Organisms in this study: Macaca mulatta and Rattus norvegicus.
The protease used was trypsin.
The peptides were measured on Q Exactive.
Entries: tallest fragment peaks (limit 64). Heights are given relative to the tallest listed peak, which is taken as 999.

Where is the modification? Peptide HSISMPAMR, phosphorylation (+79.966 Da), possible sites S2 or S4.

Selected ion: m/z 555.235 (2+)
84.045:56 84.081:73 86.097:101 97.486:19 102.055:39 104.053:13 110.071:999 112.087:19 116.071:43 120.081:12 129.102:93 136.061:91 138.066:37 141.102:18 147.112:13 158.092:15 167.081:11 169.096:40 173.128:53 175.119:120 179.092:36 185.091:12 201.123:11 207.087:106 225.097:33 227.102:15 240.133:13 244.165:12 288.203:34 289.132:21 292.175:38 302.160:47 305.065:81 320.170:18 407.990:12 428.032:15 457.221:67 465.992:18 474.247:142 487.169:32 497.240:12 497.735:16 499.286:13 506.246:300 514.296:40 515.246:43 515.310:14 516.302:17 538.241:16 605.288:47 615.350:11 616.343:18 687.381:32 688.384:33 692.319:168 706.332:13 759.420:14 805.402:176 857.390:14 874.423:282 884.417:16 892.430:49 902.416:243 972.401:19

The modification is placed on S2, which gives HS(ph)ISMPAMR. The site that agrees with b2 at 305.065, y6 at 692.319 and y7 at 805.402 is S2 and not S4.

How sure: very strong, 99%
Matched peaks: 86.10 -> L/I immonium, 104.05 -> M immonium, 110.07 -> H immonium, 112.09 -> R-NH3 immonium, 141.10 -> internal-PA-CO, 158.09 -> y1-NH3, 169.10 -> internal-PA, 173.13 -> internal-IS-CO, 175.12 -> y1, 201.12 -> internal-IS, 207.09 -> b2-H3PO4, 289.13 -> y2-NH3, 305.07 -> b2, 320.17 -> b3-H3PO4, 457.22 -> y4-NH3, 474.25 -> y4, 487.17 -> b4-H2O, 506.25 -> precursor-H3PO4(2+), 538.24 -> b5-H3PO4, 605.29 -> y5, 692.32 -> y6, 706.33 -> b7-H3PO4, 805.40 -> y7, 874.42 -> y8-H3PO4, 972.40 -> y8